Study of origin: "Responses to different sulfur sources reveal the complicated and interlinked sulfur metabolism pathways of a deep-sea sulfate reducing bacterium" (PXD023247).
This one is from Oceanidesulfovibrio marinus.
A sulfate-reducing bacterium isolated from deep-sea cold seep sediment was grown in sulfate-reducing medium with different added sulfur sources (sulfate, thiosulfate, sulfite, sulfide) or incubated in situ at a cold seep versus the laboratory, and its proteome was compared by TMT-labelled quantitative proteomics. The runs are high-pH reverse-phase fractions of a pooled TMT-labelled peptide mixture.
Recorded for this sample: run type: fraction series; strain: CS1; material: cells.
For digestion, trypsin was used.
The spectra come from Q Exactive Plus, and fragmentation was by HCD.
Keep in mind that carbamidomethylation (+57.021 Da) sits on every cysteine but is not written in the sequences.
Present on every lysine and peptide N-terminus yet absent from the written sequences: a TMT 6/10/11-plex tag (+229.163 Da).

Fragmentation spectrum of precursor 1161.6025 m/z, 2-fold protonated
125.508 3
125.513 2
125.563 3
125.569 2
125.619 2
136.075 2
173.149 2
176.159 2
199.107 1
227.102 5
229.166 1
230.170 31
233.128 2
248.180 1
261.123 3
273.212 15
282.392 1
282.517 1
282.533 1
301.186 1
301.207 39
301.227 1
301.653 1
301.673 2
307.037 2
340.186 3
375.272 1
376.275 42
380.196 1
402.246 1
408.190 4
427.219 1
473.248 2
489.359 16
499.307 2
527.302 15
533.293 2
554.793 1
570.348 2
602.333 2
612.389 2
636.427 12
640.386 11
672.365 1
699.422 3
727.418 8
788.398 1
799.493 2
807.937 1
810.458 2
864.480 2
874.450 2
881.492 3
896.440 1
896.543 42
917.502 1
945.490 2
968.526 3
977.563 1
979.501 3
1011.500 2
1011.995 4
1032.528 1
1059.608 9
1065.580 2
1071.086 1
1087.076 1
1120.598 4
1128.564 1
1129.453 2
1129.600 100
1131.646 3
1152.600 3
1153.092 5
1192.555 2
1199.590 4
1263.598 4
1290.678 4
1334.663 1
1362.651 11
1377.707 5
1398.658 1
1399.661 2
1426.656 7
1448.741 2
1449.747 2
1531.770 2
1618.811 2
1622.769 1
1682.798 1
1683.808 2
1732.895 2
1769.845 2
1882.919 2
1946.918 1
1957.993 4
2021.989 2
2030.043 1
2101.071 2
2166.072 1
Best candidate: APELSM(+15.99)ASCAYPYFIK
Posterior probability: 99%
Close rivals: n/a
Calculated monoisotopic mass: 2321.1842 Da
Precursor mass error: +2.7 ppm
Backbone bonds with an ion: 14 of 15
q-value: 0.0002
Observed mass: 2321.190 Da
Order not fixed by the main ion series: P2-E3
Fragment ions: precursor-CH4SO(2+) 1129.600, y5 896.543, y1 376.275, b1 301.207, cleaved tag 230.170, y2 489.359, a1 273.212, b3 527.302, y3 636.427, b4 640.386, b11-CH4SO 1362.651, y6 1059.608, b5 727.418, b11 1426.656, internal PE 227.102, precursor-NH3(2+) 1153.092, y9 1377.707, y8 1290.678, b10-CH4SO 1199.590, y15(2+)+i 1011.995, y15-CH4SO 1957.993, internal PYF 408.190, b10 1263.598, b7-CH4SO 881.492, y15-CH4SO(2+) 979.501, precursor-H2O(2+) 1152.600, b8-CH4SO 968.526, internal YP 261.123, internal PEL 340.186, a5 699.422, y10+i 1449.747, y15(2+) 1011.500, y12-CH4SO 1618.811, b6 874.450, y10 1448.741, b6-CH4SO 810.458, immonium Y 136.075, a4 612.389, a3 499.307, y15 2021.989, y11-CH4SO 1531.770, internal YP-CO 233.128, b9 1192.555, y4 799.493, y12+i 1683.808, b7 945.490, b14-CH4SO 1769.845, b15-CH4SO 1882.919, a11+i 1399.661, internal PELS 427.219, a11 1398.658, b8 1032.528, b13-CH4SO 1622.769, b15 1946.918, y12 1682.798, internal PE-CO 199.107, a7 917.502